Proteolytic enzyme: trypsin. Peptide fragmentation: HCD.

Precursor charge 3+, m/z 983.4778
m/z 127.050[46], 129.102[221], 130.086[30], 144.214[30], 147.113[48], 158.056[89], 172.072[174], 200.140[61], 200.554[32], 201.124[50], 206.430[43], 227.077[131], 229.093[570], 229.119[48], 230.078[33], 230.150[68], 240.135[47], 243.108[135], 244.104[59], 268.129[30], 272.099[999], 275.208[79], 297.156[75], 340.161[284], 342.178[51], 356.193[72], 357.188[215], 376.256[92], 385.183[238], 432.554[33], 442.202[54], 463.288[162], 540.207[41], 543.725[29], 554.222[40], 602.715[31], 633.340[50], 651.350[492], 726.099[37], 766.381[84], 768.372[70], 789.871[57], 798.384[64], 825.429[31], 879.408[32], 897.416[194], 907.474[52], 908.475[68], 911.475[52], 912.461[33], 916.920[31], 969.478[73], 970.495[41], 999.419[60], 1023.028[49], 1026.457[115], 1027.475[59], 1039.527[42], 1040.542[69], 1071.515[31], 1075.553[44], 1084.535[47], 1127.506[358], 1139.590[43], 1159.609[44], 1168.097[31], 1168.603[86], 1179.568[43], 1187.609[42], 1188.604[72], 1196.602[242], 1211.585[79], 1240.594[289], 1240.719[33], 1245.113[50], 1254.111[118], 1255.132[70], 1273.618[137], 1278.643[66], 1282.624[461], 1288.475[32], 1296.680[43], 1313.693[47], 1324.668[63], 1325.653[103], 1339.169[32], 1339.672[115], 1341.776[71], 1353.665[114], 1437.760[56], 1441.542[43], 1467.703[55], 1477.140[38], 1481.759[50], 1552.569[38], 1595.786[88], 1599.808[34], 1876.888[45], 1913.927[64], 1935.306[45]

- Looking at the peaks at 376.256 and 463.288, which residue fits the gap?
  Delta = 87.032; match: serine (S) (residue mass 87.032).

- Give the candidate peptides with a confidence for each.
    (carb)-GGNIGDGGGAADRVINQILTEMDGMSTKK, probability 0.99

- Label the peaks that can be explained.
  272.099 (b3+), 651.350 (y6+), 1282.624 (y25++), 1127.506 (y10+), 1240.594 (y11+), 1196.602 (y23++), 385.183 (b4+), 129.102 (y1-H2O+), 357.188 (a4+), 897.416 (y8+), 172.072 (GN internal), 463.288 (y4+), 1273.618 (y25-H2O++), 243.108 (NQ internal), 1254.111 (y24++), 1026.457 (y9+), 1353.665 (b15+), 1325.653 (a15+), 376.256 (y3+), 158.056 (b2+), 1595.786 (y14+), 766.381 (y7+), 275.208 (y2+), 356.193 (INQ internal), 230.150 (TK internal), 798.384 (b17++), 244.104 (a3+), 789.871 (b17-NH3++), 1467.703 (b16+), 442.202 (b5+), 911.475 (b19++), 342.178 (GNIG internal), 1245.113 (y24-H2O++), 633.340 (y6-H2O+), 147.113 (y1+), 1075.553 (y19++), 1139.590 (y21++), 1187.609 (y23-H2O++), 540.207 (b6-NH3+), 230.078 (GDG internal), 879.408 (y8-H2O+), 1339.169 (y26++), 1168.097 (y22++), 130.086 (y1-NH3+)

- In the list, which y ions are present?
  y1, y2, y3, y4, y6, y7, y8, y9, y10, y11, y14, y19, y21, y22, y23, y24, y25 and y26.

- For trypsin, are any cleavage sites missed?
  Count: 2. Location: after R13 and K28.

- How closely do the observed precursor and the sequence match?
  The calculated m/z is 983.4782, so the error is -0.4 ppm.

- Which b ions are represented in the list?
  b2, b3, b4, b5, b15, b16, b17 and b19.